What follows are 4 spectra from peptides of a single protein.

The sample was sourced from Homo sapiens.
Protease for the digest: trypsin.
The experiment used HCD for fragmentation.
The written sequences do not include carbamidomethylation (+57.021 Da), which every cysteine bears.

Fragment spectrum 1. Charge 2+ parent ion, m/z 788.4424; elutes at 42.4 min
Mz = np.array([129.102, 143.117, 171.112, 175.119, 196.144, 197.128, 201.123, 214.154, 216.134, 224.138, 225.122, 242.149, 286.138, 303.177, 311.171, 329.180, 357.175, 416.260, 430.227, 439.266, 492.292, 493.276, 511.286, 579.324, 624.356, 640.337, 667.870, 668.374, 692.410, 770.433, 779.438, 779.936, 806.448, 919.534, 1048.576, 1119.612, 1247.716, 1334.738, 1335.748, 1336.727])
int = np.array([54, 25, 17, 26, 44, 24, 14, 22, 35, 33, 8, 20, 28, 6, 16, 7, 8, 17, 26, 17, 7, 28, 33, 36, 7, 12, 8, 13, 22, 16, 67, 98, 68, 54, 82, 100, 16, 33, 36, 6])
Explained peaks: 175.119 [y1 +R], 303.177 [y2 +Q], 416.260 [y3 +L], 579.324 [y4 +Y], 692.410 [y5 +L], 806.448 [y6 +N], 919.534 [y7 +I], 1048.576 [y8 +E], 1119.612 [y9 +A], 1247.716 [y10 +K], 624.356 [y10^2+], 1334.738 [y11 +S], 667.870 [y11^2+], 242.149 [b2 +QL], 329.180 [b3 +S], 770.433 [b7], 224.138 [b2-18], 225.122 [b2-17], 311.171 [b3-18], 439.266 [b4-18], 511.286 [b5-17], 214.154 [a2], 779.438 [prec-18^2+], 779.936 [prec-17^2+], 201.123 [internal-LS], 216.134 [internal-SK], 357.175 [internal-EIN], 1335.748 [y11 iso1]
Sequence: QLSKAEINLYLQR - confident

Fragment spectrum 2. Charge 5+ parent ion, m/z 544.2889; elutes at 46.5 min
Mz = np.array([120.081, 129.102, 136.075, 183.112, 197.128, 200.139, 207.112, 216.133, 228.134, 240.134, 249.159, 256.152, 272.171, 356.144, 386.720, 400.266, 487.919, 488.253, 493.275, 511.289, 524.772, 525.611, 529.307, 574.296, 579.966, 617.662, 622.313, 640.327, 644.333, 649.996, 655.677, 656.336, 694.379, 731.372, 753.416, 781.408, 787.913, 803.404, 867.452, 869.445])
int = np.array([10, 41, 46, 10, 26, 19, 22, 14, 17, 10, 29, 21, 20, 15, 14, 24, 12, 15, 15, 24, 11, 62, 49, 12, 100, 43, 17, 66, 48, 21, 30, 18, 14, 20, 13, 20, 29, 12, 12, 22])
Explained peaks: 272.171 [y2 +PR], 400.266 [y3 +K], 529.307 [y4 +E], 644.333 [y5 +D], 386.720 [y6^2+ +K], 524.772 [y8^2+ +FE], 731.372 [y11^2+ +QRE], 487.919 [y11^3+], 787.913 [y12^2+ +L], 525.611 [y12^3+], 869.445 [y13^2+ +Y], 579.966 [y13^3+], 617.662 [y14^3+ +L], 655.677 [y15^3+ +N], 511.289 [b5], 640.327 [b6 +E], 753.416 [b7 +I], 867.452 [b8 +N], 207.112 [b2-18], 493.275 [b5-18], 622.313 [b6-18], 197.128 [a2], 200.139 [internal-KA], 216.133 [internal-SK], 228.134 [internal-IN], 120.081 [imm. F], 136.075 [imm. Y], 488.253 [y11^3+ iso1]
Sequence: [Gln->pyro-Glu]-QLSKAEINLYLQREFEKDEKPR - confident

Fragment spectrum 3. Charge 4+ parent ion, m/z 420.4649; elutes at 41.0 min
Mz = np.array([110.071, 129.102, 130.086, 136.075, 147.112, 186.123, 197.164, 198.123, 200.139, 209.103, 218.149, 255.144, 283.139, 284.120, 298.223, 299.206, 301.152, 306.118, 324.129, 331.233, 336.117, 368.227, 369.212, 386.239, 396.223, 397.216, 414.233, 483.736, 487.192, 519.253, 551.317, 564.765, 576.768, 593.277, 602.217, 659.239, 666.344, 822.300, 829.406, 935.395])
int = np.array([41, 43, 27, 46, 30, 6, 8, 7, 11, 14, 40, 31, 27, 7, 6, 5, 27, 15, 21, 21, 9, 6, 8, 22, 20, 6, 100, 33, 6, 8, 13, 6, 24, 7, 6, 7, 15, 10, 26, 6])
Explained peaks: 147.112 [y1 +K], 218.149 [y2 +A], 331.233 [y3 +L], 551.317 [y5 +GY], 666.344 [y6 +D], 829.406 [y7 +Y], 483.736 [y8^2+ +H], 519.253 [y9^2+ +A], 576.768 [y10^2+ +N[Deamidated]], 186.123 [b2 +KG], 301.152 [b3 +D], 414.233 [b4 +L], 564.765 [b10^2+], 593.277 [b11^2+ +G], 129.102 [y1-18], 130.086 [y1-17], 200.139 [y2-18], 283.139 [b3-18], 284.120 [b3-17], 396.223 [b4-18], 386.239 [a4], 209.103 [internal-AH], 324.129 [internal-N[Deamidated]AH], 336.117 [internal-YDG], 487.192 [internal-N[Deamidated]AHY], 110.071 [imm. H], 136.075 [imm. Y]
Sequence: KGDLLN[Deamidated]AHYDGYLAK - confident

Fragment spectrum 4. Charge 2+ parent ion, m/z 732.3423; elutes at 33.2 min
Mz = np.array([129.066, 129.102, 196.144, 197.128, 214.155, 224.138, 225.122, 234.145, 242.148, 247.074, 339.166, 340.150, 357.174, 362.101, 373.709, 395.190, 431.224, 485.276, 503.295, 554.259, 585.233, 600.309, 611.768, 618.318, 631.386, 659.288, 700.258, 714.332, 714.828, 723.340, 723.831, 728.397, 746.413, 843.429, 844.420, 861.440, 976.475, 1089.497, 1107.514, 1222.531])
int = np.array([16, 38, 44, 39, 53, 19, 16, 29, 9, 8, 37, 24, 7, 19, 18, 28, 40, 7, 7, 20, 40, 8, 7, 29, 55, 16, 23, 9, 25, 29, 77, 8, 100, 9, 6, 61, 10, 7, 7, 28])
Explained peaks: 234.145 [y2 +SK], 631.386 [y5 +RQL], 746.413 [y6 +D], 373.709 [y6^2+], 861.440 [y7 +N[Deamidated]], 431.224 [y7^2+], 976.475 [y8 +D], 1107.514 [y9 +M], 554.259 [y9^2+], 1222.531 [y10 +D], 611.768 [y10^2+], 242.148 [b2 +QI], 357.174 [b3 +D], 659.288 [b11^2+], 129.102 [y1-18], 728.397 [y6-18], 843.429 [y7-18], 844.420 [y7-17], 1089.497 [y9-18], 224.138 [b2-18], 225.122 [b2-17], 339.166 [b3-18], 340.150 [b3-17], 585.233 [b5-18], 700.258 [b6-18], 214.155 [a2], 723.340 [prec-18^2+], 723.831 [prec-17^2+], 247.074 [internal-DM], 362.101 [internal-DMD]
Sequence: QIDMDN[Deamidated]DRQLSK - confident

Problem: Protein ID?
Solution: Peptidyl-prolyl cis-trans isomerase FKBP7 (FKBP7, Q9Y680).

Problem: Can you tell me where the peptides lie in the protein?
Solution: KGDLLNAHYDGYLAK (52-66), QIDMDNDRQLSK (156-167), QLSKAEINLYLQR (164-176), QLSKAEINLYLQREFEKDEKPR (164-185).

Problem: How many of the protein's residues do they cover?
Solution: 45 of 222 amino acid residues (20%).